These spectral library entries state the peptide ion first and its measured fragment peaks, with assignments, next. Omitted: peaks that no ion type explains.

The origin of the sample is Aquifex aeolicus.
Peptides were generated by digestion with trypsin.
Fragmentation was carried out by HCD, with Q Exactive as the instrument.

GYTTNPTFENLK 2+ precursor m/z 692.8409
185.092(118) [int(TT-H2O)]
193.097(327) [a2]
199.108(60) [int(PT)]
203.102(85) [int(TT)]
221.092(210) [b2]
260.197(50) [y2]
265.119(37) [int(YT)]
277.118(41) [int(FE)]
304.129(50) [b3-H2O]
322.141(79) [b3]
374.239(62) [y3]
405.176(85) [b4-H2O]
424.732(58) [y7²⁺]
473.243(42) [y8-NH3²⁺]
503.283(116) [y4]
519.213(45) [b5-H2O]
589.257(64) [int(PTFEN)]
650.348(106) [y5]
683.826(51) [p-H2O²⁺]
751.395(84) [y6]
831.432(52) [y7-NH3]
848.451(999) [y7]
962.493(172) [y8]
1045.548(61) [y9-H2O]
1063.547(137) [y9]
1164.594(89) [y10]
Conf.: near certain, 99%

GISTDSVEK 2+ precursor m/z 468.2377
171.113(177) [b2]
230.149(84) [a3]
240.136(76) [b3-H2O]
258.145(149) [b3]
276.156(126) [y2]
375.224(76) [y3]
462.259(77) [y4]
577.286(135) [y5]
678.331(149) [y6]
747.358(44) [y7-H2O]
765.362(999) [y7]
Conf.: near certain, 99%

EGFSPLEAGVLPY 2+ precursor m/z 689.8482
159.077(12) [a2]
182.081(19) [y1]
183.149(45) [int(PL-CO)]
187.072(24) [b2]
201.087(15) [int(EA)]
211.145(50) [int(PL)]
215.139(33) [int(LE-CO)]
228.134(17) [int(AGV)]
243.134(29) [int(LE)]
279.134(999) [y2]
314.171(11) [int(LEA)]
340.187(94) [int(PLE)]
357.178(11) [int(EAGV)]
392.219(57) [y3]
403.162(23) [b4-H2O]
411.224(51) [int(PLEA)]
427.218(14) [int(SPLE)]
468.244(34) [int(PLEAG)]
567.314(34) [int(PLEAGV)]
603.312(11) [a6]
613.296(28) [b6-H2O]
631.301(11) [b6]
742.337(32) [b7-H2O]
760.356(25) [b7]
813.378(13) [b8-H2O]
831.386(19) [b8]
870.397(35) [b9-H2O]
888.406(55) [b9]
959.487(17) [a10]
969.459(48) [b10-H2O]
987.474(55) [b10]
1082.552(12) [b11-H2O]
1100.572(19) [b11]
1101.578(23) [b11 13C]
Conf.: near certain, 99%

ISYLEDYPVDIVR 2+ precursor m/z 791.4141
169.133(71) [int(PV-CO)]
173.128(74) [a2]
175.119(175) [y1]
183.112(56) [b2-H2O]
197.128(51) [int(PV)]
201.123(173) [b2]
215.139(92) [int(LE-CO)]
217.081(29) [int(ED-CO)]
223.107(76) [int(SY-CO)]
243.133(105) [int(LE)]
245.077(32) [int(ED)]
249.159(268) [int(YL-CO)]
251.102(155) [int(SY)]
274.188(76) [y2]
277.155(157) [int(YL)]
346.176(500) [b3-H2O]
349.712(46) [y6²⁺]
358.162(78) [int(LED)]
364.186(322) [b3]
387.271(206) [y3]
406.197(45) [int(YLE)]
425.236(43) [int(PVDI)]
449.276(64) [a4]
475.219(64) [int(DYPV)]
477.270(49) [b4]
493.228(90) [int(SYLE)]
502.300(63) [y4]
521.223(90) [int(YLED)]
601.369(35) [y5]
606.316(32) [b5]
681.389(28) [y6-NH3]
698.419(966) [y6]
721.335(36) [b6]
782.401(30) [p-H2O²⁺]
861.483(694) [y7]
976.509(681) [y8]
1087.544(113) [y9-H2O]
1105.550(999) [y9]
1218.637(466) [y10]
1381.701(153) [y11]
1468.726(120) [y12]
Conf.: near certain, 99%